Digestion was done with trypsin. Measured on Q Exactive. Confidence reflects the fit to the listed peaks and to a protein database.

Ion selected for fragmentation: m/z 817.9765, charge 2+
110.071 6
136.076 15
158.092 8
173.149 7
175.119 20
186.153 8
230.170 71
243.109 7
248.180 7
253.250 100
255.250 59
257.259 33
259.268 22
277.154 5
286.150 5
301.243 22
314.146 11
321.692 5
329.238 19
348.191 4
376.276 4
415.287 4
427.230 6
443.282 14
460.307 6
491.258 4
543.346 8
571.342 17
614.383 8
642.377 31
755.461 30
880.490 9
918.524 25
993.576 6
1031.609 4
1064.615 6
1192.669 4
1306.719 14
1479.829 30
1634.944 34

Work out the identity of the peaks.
{"175.119": "y1", "491.258": "y5", "880.490": "y8", "993.576": "y9", "1064.615": "y10", "1192.669": "y11", "1306.719": "y12", "329.238": "b1", "443.282": "b2", "571.342": "b3", "642.377": "b4", "755.461": "b5", "918.524": "b6", "1031.609": "b7", "158.092": "y1-NH3", "286.150": "y3-NH3", "301.243": "a1", "415.287": "a2", "543.346": "a3", "614.383": "a4", "1634.944": "precursor", "314.146": "NQA internal", "348.191": "AIY internal", "427.230": "NQAI internal", "136.076": "imm Y", "230.170": "whole tag"}

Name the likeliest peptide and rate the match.
(tmt)-VNQAIYLISTGAR [secure, 99%]

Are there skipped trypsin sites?
No site was missed.